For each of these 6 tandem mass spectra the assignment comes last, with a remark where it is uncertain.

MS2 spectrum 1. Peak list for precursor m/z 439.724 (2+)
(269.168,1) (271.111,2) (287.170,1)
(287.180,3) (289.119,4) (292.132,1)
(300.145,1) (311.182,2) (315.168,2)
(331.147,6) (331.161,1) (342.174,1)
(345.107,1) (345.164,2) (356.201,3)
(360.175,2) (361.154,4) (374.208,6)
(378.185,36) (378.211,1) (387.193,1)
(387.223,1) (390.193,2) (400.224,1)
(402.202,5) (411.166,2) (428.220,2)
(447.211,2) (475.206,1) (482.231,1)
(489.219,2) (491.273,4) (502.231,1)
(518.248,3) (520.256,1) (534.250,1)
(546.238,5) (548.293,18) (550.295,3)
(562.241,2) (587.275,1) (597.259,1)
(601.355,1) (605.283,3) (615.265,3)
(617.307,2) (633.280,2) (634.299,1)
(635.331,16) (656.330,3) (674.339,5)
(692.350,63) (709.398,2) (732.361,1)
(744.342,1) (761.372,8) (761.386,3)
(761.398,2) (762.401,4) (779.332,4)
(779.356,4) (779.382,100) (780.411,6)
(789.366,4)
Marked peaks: {"y8": 779.382, "y7": 692.350, "y3": 378.185, "y5": 548.293, "y6": 635.331, "y8-H2O": 761.372, "internal GIC(cam)": 331.147, "y7-H2O": 674.339, "y4": 491.273, "internal SGSG": 289.119, "y3-NH3": 361.154, "y8^2": 390.193, "internal IC(cam)A": 345.164, "y3-H2O": 360.175, "internal GSGI": 315.168, "b4": 331.161}
Matches:
#1 VSGSGIC(cam)AK (0.99)

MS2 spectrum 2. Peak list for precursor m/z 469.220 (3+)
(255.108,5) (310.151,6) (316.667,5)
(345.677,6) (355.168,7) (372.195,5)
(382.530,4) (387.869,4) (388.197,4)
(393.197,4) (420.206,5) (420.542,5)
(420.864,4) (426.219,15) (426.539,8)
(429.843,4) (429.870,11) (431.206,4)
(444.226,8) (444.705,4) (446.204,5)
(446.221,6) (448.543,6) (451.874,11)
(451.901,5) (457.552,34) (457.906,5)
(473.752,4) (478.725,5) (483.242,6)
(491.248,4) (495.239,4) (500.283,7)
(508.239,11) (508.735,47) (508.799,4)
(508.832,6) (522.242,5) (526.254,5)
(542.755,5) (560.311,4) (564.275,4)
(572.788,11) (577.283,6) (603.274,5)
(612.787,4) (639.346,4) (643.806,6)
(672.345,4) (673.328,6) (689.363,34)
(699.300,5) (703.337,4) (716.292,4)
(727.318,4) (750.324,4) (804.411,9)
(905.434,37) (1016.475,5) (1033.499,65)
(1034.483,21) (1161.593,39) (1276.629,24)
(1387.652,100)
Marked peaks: {"y8": 1033.499, "y8-NH3^2": 508.735, "y9": 1161.593, "y7": 905.434, "y8-H2O^2": 508.239, "y9-NH3^2": 572.788, "y3-NH3": 500.283, "b3-H2O": 355.168, "b6-H2O": 699.300, "y4^2": 316.667, "y7-NH3^2": 444.705}
Matches:
#1 EDKQTDGDRWR (0.85)

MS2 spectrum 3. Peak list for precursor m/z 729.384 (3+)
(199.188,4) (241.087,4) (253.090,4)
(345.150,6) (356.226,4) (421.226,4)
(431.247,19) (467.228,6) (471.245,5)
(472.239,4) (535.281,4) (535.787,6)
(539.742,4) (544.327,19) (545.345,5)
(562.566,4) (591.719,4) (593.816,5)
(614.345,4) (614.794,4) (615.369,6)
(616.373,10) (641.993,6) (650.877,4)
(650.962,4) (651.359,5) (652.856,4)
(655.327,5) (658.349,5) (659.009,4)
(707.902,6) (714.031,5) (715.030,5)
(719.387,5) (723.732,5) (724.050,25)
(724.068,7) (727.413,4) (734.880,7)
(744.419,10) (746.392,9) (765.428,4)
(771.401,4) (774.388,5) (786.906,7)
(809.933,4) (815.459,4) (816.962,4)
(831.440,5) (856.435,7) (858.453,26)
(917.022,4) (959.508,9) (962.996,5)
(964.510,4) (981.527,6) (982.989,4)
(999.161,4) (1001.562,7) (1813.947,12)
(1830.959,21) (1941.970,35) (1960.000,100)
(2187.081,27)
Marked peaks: {"y18": 1960.000, "y18-H2O": 1941.970, "y8": 858.453, "y17": 1830.959, "y5": 544.327, "y4": 431.247, "y17-NH3": 1813.947, "y7": 744.419, "y9": 959.508, "prec-NH3^3 isotope": 724.068, "y6": 615.369, "y11^2": 593.816, "b4": 471.245, "prec-NH3^3": 723.732, "b11^2": 614.345, "b3": 356.226, "y10-H2O^2": 535.281}
Matches:
#1 IIEDSTNKVVQTNEALGQAR (0.90)

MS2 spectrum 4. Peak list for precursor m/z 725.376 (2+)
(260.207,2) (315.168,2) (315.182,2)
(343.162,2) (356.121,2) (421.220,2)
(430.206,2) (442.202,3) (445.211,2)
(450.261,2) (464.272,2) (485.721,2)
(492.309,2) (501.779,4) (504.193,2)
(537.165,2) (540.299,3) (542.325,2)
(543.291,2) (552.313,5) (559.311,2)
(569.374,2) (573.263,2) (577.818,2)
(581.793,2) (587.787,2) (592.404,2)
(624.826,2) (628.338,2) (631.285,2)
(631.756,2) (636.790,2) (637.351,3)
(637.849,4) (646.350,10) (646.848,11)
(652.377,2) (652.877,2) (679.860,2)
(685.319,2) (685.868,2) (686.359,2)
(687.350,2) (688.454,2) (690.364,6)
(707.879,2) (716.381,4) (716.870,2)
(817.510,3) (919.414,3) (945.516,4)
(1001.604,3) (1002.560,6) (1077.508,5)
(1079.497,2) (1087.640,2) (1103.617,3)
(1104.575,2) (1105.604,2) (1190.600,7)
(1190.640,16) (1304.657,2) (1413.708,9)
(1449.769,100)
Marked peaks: {"prec": 1449.769, "y11": 1190.640, "y12^2 isotope": 646.848, "y12^2": 646.350, "y9": 1002.560, "y10^2": 552.313, "y9^2": 501.779, "prec-H2O^2": 716.381, "y12-H2O^2 isotope": 637.849, "y8": 945.516, "y10": 1103.617, "y12-H2O^2": 637.351, "b5-H2O": 430.206, "y8-H2O^2": 464.272, "prec-NH3^2": 716.870, "y10-H2O^2": 543.291}
Matches:
#1 ASTSTGEEDKAIIK (0.90)

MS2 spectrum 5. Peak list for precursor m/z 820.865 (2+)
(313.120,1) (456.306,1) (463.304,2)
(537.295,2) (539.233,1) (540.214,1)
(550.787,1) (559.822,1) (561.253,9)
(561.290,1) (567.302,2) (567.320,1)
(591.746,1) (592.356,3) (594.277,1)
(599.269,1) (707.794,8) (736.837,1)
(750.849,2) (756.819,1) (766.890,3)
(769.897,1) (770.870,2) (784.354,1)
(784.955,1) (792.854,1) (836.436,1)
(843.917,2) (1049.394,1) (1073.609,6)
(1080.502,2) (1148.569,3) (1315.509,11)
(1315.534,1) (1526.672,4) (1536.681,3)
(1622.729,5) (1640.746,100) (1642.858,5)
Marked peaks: {"prec": 1640.746, "y10": 1315.509, "y4": 561.253, "y11^2": 707.794, "b5": 592.356, "b9": 1080.502, "b7": 836.436, "y8": 1049.394}
Matches:
#1 IIVHEEDEDPC(cam)ER (0.45)
#2 LIVHEEDEDPC(cam)ER (0.45)
I/L variants: identical fragment masses.

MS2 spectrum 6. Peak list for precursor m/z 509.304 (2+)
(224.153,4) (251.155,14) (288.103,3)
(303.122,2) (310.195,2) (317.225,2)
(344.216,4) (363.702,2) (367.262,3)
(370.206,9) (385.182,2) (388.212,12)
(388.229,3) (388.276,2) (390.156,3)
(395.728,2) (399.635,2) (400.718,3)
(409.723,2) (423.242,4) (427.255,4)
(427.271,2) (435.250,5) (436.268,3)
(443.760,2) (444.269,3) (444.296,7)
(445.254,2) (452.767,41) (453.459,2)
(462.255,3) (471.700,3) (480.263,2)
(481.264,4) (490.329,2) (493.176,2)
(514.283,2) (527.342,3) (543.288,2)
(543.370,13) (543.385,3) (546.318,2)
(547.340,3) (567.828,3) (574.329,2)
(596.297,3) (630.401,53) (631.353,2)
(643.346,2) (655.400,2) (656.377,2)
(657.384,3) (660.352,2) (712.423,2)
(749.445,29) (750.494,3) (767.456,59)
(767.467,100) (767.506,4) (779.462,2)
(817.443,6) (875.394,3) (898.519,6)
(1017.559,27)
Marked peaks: {"y7": 767.456, "y6": 630.401, "y8^2": 452.767, "y7-H2O": 749.445, "b2": 251.155, "y5": 543.370, "b3": 388.212, "b3-H2O": 370.206, "y4": 444.296, "internal HSVV": 423.242, "y8-H2O^2": 443.760, "y4-NH3": 427.271}
Matches:
#1 IHHSVVGLR (0.99)

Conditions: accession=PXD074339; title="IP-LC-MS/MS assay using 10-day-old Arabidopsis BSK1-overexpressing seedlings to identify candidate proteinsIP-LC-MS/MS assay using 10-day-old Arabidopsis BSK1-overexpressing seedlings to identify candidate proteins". The biological material was derived from Arabidopsis thaliana. Experimental condition: material: seedlings; time: 10 days; extract: anti-GFP immunoprecipitation. The proteins were cleaved with trypsin. Spectra were recorded on timsTOF Pro using CID fragmentation.